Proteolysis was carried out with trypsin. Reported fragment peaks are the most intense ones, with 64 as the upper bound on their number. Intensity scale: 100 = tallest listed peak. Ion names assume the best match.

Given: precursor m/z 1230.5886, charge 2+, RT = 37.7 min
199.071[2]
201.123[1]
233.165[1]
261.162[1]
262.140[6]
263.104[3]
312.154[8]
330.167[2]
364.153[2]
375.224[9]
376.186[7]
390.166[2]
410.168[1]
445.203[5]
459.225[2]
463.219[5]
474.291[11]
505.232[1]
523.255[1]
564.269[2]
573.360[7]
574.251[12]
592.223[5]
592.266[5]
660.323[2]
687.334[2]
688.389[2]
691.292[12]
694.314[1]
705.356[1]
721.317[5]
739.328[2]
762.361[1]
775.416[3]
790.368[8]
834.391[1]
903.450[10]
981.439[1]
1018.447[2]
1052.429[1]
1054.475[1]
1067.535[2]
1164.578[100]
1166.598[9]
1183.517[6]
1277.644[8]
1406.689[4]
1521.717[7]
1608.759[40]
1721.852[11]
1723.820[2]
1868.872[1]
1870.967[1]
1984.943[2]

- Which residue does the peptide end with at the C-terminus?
  The residue is lysine (K).

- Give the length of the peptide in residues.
  21 amino acid residues.

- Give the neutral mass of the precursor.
  Mass (neutral) 2459.163 Da, computed as (m/z − 1.00728) × 2.

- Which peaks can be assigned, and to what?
  y10 (1164.58), y14 (1608.76), b5-H2O (574.25), internal PYESDV (691.29), y4 (474.29), y15 (1721.85), y3 (375.22), b3-H2O (312.15), y11 (1277.64), y13 (1521.72), y5 (573.36), internal LFD (376.19), y2 (262.14), b10 (1183.52), b5 (592.27), b6-H2O (721.32), internal PYESD (592.22), internal SLFD (463.22), y12 (1406.69), y7 (775.42), internal FD (263.10), b3 (330.17), b2-H2O (199.07), b4-H2O (459.23), y9 (1067.54), b6 (739.33), internal PYE (390.17), y6 (688.39), a5 (564.27), internal FDF (410.17), internal SL (201.12), b9 (1054.48), internal LFDF (523.26), b7-H2O (834.39)

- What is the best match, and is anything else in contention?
  ESLFDFLSDEIPYESDVVIDK (0.99)

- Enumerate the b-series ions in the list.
  b3, b5, b6, b9 and b10.

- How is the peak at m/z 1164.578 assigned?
  The signal at m/z 1164.578 is annotated y10: the last 10 residues (PYESDVVIDK), charge 1+.

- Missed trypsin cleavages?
  None present.